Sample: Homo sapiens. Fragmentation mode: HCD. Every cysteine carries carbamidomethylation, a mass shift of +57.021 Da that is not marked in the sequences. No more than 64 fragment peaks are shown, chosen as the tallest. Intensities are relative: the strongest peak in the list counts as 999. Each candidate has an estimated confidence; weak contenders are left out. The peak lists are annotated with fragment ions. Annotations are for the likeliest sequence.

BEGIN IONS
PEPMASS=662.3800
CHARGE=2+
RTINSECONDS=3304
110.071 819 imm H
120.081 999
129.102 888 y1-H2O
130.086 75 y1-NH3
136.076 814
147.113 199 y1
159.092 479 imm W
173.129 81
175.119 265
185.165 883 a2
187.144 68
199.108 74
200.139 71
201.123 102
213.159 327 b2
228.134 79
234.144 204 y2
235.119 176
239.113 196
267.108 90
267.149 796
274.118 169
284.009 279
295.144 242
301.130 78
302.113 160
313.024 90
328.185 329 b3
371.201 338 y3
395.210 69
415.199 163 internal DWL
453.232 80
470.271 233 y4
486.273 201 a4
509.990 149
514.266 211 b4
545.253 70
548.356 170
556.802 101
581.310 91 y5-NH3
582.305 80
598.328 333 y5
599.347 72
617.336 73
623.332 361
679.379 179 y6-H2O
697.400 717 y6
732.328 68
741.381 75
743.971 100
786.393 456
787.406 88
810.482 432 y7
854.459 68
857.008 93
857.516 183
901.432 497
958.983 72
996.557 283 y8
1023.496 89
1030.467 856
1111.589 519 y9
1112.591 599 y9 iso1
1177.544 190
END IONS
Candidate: LVDWLVQVHSK
Probability: 90%
Chemical formula: C62H98N16O16; Theoretical neutral mass: 1322.7347 Da; Precursor error: +8.1 ppm; Precursor neutral mass: 1322.745 Da; Residues the ladder does not order: L1-V2